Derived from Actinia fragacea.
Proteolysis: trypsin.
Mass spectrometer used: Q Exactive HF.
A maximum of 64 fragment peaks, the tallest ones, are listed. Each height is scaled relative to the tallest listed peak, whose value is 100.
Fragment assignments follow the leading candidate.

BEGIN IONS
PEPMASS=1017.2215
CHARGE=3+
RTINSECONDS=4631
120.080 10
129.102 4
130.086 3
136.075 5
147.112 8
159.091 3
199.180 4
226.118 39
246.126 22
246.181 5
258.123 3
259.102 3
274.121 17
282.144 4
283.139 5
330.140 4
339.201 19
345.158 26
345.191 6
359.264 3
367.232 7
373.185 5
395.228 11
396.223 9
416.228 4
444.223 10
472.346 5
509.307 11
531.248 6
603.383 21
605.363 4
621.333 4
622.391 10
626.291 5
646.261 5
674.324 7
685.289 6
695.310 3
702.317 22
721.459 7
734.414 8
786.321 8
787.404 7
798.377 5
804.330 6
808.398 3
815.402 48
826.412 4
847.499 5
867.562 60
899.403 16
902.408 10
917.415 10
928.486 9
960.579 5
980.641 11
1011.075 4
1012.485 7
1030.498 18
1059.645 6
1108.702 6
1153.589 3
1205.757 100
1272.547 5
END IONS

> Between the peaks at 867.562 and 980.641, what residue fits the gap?
Spacing 113.079 -> leucine or isoleucine (L/I), residue mass 113.084.

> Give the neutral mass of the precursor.
3048.643 Da; that is (m/z − 1.00728) times 3.

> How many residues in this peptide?
29 residues in total.

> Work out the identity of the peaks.
147.112 y1 +K, 246.181 y2 +V, 359.264 y3 +L, 472.346 y4 +L, 867.562 y8, 980.641 y9 +I, 1108.702 y10 +Q, 1205.757 y11 +P, 603.383 y11^2, 274.121 b2 +C[Carbamidomethyl]I, 345.158 b3 +A, 646.261 b5 +WD, 804.330 b7 +GT, 917.415 b8 +I, 1030.498 b9 +I, 129.102 y1-H2O, 130.086 y1-NH3, 786.321 b7-H2O, 899.403 b8-H2O, 1012.485 b9-H2O, 246.126 a2, 226.118 int(PQ), 258.123 int(AW), 259.102 int(SGN), 283.139 int(PAN), 330.140 int(ASGN), 339.201 int(IPQ), 373.185 int(PAGF), 396.223 int(IPAN), 444.223 int(PAGFA), 509.307 int(PANIL), 621.333 int(PQIPAN), 622.391 int(PANILL), 120.080 Imm-F, 159.091 Imm-W

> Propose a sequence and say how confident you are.
C[Carbamidomethyl]IAWDGTIIPAGFASGNIPQIPANILLVK (prob. 99%)

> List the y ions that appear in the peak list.
y1, y2, y3, y4, y8, y9, y10 and y11.

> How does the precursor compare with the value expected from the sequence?
Since the calculated m/z is 1017.2230, the error works out to -1.4 ppm.